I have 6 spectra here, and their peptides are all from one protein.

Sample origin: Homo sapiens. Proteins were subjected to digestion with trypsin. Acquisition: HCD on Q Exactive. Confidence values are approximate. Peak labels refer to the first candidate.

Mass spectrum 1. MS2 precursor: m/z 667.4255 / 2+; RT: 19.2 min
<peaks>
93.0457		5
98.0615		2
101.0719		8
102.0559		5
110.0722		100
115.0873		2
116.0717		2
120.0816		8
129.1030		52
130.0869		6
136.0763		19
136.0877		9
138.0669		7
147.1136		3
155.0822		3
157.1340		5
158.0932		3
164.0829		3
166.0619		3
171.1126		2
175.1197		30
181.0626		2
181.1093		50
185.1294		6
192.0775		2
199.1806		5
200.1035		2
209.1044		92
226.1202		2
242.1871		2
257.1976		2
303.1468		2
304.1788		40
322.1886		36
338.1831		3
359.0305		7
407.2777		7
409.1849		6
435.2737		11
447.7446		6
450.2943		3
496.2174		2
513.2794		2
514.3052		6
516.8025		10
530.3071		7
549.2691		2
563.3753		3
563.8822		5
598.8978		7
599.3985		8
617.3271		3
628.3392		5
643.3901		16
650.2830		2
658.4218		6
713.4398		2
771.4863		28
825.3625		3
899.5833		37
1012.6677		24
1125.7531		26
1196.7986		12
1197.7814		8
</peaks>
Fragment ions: {"175.1197": "y1", "530.3071": "y4", "643.3901": "y5", "771.4863": "y6", "899.5833": "y7", "450.2943": "y7 2+", "1012.6677": "y8", "1125.7531": "y9", "1196.7986": "y10", "598.8978": "y10 2+", "209.1044": "b2", "322.1886": "b3", "435.2737": "b4", "158.0932": "y1-NH3", "513.2794": "y4-NH3", "304.1788": "b3-H2O", "181.1093": "a2", "407.2777": "a4", "658.4218": "precursor-H2O 2+", "157.1340": "internal AL-CO", "185.1294": "internal AL", "242.1871": "internal IK", "257.1976": "internal KK", "101.0719": "imm. Q", "110.0722": "imm. H", "599.3985": "y10 2+ isotope"}
Matches:
#1 HALIKKLNQLR [99%]

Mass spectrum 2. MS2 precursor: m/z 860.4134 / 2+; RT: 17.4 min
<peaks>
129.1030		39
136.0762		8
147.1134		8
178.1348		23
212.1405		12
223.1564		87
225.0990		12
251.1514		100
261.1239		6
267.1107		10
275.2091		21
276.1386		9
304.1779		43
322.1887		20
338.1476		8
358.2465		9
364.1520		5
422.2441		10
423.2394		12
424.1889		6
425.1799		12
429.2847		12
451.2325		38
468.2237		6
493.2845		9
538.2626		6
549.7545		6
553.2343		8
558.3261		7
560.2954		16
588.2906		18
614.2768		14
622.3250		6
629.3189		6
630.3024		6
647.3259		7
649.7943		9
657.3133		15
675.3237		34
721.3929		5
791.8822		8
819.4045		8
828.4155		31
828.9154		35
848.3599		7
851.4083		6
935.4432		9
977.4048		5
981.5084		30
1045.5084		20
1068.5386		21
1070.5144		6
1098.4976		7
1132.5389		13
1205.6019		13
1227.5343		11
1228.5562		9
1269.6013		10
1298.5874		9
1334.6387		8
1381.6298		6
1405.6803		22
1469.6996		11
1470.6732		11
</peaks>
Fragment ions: {"147.1134": "y1", "275.2091": "y2", "422.2441": "y3", "493.2845": "y4", "622.3250": "y5", "1045.5084": "y8", "1132.5389": "y9", "1269.6013": "y10", "791.8822": "y13 2+", "251.1514": "b2", "322.1887": "b3", "451.2325": "b4", "588.2906": "b5", "675.3237": "b6", "935.4432": "b8", "468.2237": "b8 2+", "1098.4976": "b9", "549.7545": "b9 2+", "1227.5343": "b10", "614.2768": "b10 2+", "1298.5874": "b11", "649.7943": "b11 2+", "129.1030": "y1-H2O", "358.2465": "y3-CH4SO", "429.2847": "y4-CH4SO", "558.3261": "y5-CH4SO", "721.3929": "y6-CH4SO", "981.5084": "y8-CH4SO", "1068.5386": "y9-CH4SO", "1205.6019": "y10-CH4SO", "1334.6387": "y11-CH4SO", "1381.6298": "y11-NH3", "1405.6803": "y12-CH4SO", "304.1779": "b3-H2O", "657.3133": "b6-H2O", "223.1564": "a2", "423.2394": "a4", "560.2954": "a5", "647.3259": "a6", "1070.5144": "a9", "828.4155": "precursor-CH4SO 2+", "851.4083": "precursor-H2O 2+", "225.0990": "internal HS", "261.1239": "internal PY", "267.1107": "internal EH", "276.1386": "internal M[Oxidation]K", "338.1476": "internal AEH", "364.1520": "internal YEA", "424.1889": "internal PYY", "425.1799": "internal AEHS", "553.2343": "internal PYYE", "136.0762": "imm. Y", "828.9154": "precursor-CH4SO 2+ isotope"}
Matches:
#1 HLAEHSPYYEAM[Oxidation]KK [99%]

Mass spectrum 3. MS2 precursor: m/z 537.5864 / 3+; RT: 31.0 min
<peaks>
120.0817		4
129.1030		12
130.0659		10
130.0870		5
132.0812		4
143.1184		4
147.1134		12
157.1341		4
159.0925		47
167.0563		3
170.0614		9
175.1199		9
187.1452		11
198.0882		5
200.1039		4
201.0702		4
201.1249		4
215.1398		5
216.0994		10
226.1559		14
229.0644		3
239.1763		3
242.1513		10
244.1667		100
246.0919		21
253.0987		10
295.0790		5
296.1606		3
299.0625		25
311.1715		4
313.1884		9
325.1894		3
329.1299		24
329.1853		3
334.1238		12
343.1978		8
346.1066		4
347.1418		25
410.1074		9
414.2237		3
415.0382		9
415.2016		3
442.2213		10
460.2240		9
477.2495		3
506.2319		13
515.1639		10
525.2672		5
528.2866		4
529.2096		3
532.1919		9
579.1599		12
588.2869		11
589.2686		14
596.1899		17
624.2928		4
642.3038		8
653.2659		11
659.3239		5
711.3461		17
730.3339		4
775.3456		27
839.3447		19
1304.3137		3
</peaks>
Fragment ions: {"147.1134": "y1", "244.1667": "y2", "506.2319": "y4", "653.2659": "y5", "839.3447": "y6", "246.0919": "b2", "347.1418": "b3", "460.2240": "b4", "588.2869": "b5", "659.3239": "b6", "129.1030": "y1-H2O", "130.0870": "y1-NH3", "226.1559": "y2-H2O", "589.2686": "y5-CH4SO", "775.3456": "y6-CH4SO", "624.2928": "y10-NH3 2+", "229.0644": "b2-NH3", "329.1299": "b3-H2O", "642.3038": "b6-NH3", "187.1452": "internal TL-CO", "198.0882": "internal NT-H2O", "200.1039": "internal QA", "215.1398": "internal TL", "216.0994": "internal NT", "242.1513": "internal LQ", "295.0790": "internal M[Oxidation]M[Oxidation]", "311.1715": "internal NTL-H2O", "313.1884": "internal LQA", "325.1894": "internal TLQ-H2O", "329.1853": "internal NTL", "334.1238": "internal WM[Oxidation]", "343.1978": "internal TLQ", "410.1074": "internal M[Oxidation]M[Oxidation]D", "596.1899": "internal WM[Oxidation]M[Oxidation]D", "159.0925": "imm. W"}
Matches:
#1 MNTLQAIWM[Oxidation]M[Oxidation]DPK [99%]

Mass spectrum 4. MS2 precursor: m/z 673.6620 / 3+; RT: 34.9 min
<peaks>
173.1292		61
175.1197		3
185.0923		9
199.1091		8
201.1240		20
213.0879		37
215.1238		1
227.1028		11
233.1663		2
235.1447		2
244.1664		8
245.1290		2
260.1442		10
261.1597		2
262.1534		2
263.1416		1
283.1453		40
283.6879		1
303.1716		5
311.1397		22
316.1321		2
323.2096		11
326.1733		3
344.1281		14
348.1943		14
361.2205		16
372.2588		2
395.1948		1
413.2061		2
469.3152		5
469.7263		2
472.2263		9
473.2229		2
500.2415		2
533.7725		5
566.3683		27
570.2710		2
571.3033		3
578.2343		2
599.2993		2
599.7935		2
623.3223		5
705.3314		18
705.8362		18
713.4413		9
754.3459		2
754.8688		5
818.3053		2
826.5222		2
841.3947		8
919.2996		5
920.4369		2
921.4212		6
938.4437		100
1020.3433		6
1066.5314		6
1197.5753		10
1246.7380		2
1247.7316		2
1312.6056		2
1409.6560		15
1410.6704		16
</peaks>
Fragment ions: {"175.1197": "y1", "262.1534": "y2", "361.2205": "y3", "623.3223": "y5", "754.3459": "y6", "841.3947": "y7", "938.4437": "y8", "469.7263": "y8 2+", "1066.5314": "y9", "533.7725": "y9 2+", "1197.5753": "y10", "599.2993": "y10 2+", "1312.6056": "y11", "1409.6560": "y12", "705.3314": "y12 2+", "754.8688": "y13 2+", "201.1240": "b2", "348.1943": "b3", "245.1290": "y2-NH3", "920.4369": "y8-H2O", "921.4212": "y8-NH3", "173.1292": "a2", "185.0923": "internal PS", "213.0879": "internal PD", "233.1663": "internal IF-CO", "235.1447": "internal YV-CO", "260.1442": "internal MK", "261.1597": "internal IF", "263.1416": "internal YV", "283.1453": "internal FY-CO", "311.1397": "internal FY", "316.1321": "internal PSM", "344.1281": "internal PDM", "472.2263": "internal PDMK", "578.2343": "internal PSMFD", "705.8362": "y12 2+ isotope", "1410.6704": "y12 isotope"}
Matches:
#1 SIFYVPDMKPSMFDVSR [99%]

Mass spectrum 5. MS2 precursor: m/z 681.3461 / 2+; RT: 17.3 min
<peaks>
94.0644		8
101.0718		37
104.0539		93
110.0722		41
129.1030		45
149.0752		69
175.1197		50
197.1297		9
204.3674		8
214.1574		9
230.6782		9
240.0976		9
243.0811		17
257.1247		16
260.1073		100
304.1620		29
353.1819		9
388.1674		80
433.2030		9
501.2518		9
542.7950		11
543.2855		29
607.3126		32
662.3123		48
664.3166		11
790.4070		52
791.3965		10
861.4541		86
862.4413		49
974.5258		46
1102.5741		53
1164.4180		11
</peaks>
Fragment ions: {"175.1197": "y1", "304.1620": "y2", "433.2030": "y3", "662.3123": "y5", "790.4070": "y6", "861.4541": "y7", "974.5258": "y8", "1102.5741": "y9", "260.1073": "b2", "388.1674": "b3", "501.2518": "b4", "542.7950": "y9-H2O 2+", "543.2855": "y9-NH3 2+", "607.3126": "y10-NH3 2+", "243.0811": "b2-NH3", "257.1247": "internal QQ", "101.0718": "imm. Q", "104.0539": "imm. M"}
Matches:
#1 MQQLAKTQEER [99%]

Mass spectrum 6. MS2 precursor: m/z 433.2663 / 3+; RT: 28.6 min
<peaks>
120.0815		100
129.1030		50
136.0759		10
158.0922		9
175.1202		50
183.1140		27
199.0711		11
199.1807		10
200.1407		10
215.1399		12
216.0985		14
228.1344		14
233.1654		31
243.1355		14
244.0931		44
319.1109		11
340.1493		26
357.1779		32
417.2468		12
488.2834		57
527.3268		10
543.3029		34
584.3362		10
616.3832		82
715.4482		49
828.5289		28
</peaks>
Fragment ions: {"175.1202": "y1", "417.2468": "y3", "488.2834": "y4", "616.3832": "y5", "715.4482": "y6", "828.5289": "y7", "228.1344": "b2", "357.1779": "b3", "158.0922": "y1-NH3", "527.3268": "y9-NH3 2+", "584.3362": "y10-NH3 2+", "340.1493": "b3-NH3", "200.1407": "a2", "215.1399": "internal EL-CO", "216.0985": "internal NE-CO", "243.1355": "internal EL", "244.0931": "internal NE"}
Matches:
#1 LNELLVKALER [99%]

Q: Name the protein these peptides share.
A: Heat shock protein 75 kDa, mitochondrial (TRAP1, Q12931).

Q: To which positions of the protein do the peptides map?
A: MNTLQAIWMMDPK (292-304), SIFYVPDMKPSMFDVSR (341-357), HLAEHSPYYEAMKK (506-519), MQQLAKTQEER (624-634), HALIKKLNQLR (648-658), LNELLVKALER (693-703).

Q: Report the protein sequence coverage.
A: Sequence coverage: 77/704 residues, 11%.